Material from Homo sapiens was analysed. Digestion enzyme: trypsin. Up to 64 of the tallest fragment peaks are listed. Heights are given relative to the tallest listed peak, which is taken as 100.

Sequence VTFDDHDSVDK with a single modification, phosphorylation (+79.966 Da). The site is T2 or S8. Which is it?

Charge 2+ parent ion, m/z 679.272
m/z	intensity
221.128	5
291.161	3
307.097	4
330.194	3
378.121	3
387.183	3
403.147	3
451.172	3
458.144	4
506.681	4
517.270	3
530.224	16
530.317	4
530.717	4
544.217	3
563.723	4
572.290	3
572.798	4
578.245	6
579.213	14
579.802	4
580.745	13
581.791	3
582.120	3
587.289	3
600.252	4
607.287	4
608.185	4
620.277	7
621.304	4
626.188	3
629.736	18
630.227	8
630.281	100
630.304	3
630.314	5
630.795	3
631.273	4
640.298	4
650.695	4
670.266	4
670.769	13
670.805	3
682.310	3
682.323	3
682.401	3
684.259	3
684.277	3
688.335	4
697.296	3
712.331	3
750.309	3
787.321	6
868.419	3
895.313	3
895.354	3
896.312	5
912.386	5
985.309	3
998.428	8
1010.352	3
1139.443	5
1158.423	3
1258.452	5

Site: S8. Peptide: VTFDDHDS[Phospho]VDK. The site that agrees with b5 at 578.245, y9(2+) at 579.213 and y8 at 1010.352 is S8 and not T2.

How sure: 99%
Annotation: y9-H3PO4(2+) 530.224 | b5 578.245 | y9(2+) 579.213 | y10-H3PO4(2+) 580.745 | y10(2+) 629.736 | precursor-H3PO4(2+) 630.281 | precursor-H2O(2+) 670.266 | y6-H3PO4 682.310 | b6-H2O 697.296 | y7 895.313 | y8-H3PO4 912.386 | b9-H3PO4 998.428 | y8 1010.352 | y10 1258.452